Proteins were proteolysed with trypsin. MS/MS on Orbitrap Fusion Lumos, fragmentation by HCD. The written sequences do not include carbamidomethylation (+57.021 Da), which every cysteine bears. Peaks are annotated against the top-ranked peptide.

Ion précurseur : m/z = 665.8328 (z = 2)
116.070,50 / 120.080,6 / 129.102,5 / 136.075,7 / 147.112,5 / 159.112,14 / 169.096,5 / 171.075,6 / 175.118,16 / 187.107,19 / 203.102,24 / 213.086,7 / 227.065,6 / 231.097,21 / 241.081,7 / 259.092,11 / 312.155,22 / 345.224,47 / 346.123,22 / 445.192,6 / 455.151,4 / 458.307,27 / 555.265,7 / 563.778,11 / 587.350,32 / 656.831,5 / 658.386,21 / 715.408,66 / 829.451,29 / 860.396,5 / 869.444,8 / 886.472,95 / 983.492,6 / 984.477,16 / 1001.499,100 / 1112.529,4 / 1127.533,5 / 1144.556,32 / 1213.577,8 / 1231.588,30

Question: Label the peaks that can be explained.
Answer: y1 +R 175.12 | y3 +GL 345.22 | y4 +I 458.31 | y5 +E 587.35 | y6 +A 658.39 | y7 +G 715.41 | y8 +N 829.45 | y9 +G 886.47 | y10 +D 1001.50 | y11 +E(me) 1144.56 | y12 +S 1231.59 | b2 +VS 187.11 | b4 +E(me)D 445.19 | y9-NH3 869.44 | y10-H2O 983.49 | y10-NH3 984.48 | y11-NH3 1127.53 | y11-H2O++ 563.78 | y12-H2O 1213.58 | b2-H2O 169.10 | b3-H2O 312.16 | a2 159.11 | prec-H2O++ 656.83 | internal SE(me)-CO 203.10 | internal SE(me)-H2O 213.09 | internal SE(me) 231.10 | internal E(me)D-H2O 241.08 | internal E(me)D 259.09 | internal SE(me)D 346.12

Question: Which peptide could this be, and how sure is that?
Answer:
1. VSE(me)DGNGAEIGLR [probable]